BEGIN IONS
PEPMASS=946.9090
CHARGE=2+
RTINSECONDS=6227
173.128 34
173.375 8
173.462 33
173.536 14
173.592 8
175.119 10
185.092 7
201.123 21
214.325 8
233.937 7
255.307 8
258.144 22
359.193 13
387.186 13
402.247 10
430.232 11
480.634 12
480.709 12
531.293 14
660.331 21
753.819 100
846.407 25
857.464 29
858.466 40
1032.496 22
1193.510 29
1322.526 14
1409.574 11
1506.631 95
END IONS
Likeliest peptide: SLGEPSEC[Carboxymethyl]WWEEINR
ID confidence: high, 99%
Lower-ranked matches: nothing close
Formula: C82H117N21O29S | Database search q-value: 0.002 | Precursor neutral mass: 1891.803 Da
Identified fragments: 173.128 [a2], 175.119 [y1], 185.092 [int PS], 201.123 [b2], 258.144 [b3], 359.193 [a4], 387.186 [b4], 402.247 [y3], 531.293 [y4], 660.331 [y5], 753.819 [y11++], 846.407 [y6], 1032.496 [y7], 1193.510 [y8], 1322.526 [y9], 1409.574 [y10], 1506.631 [y11]

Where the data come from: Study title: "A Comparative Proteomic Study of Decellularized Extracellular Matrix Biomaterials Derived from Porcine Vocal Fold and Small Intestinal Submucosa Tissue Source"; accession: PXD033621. The sample was prepared from Sus scrofa. Recorded for this sample: material: vocal fold; treatment: decellularized. Peptides were produced with trypsin as the protease. For these measurements the instrument was Orbitrap Fusion.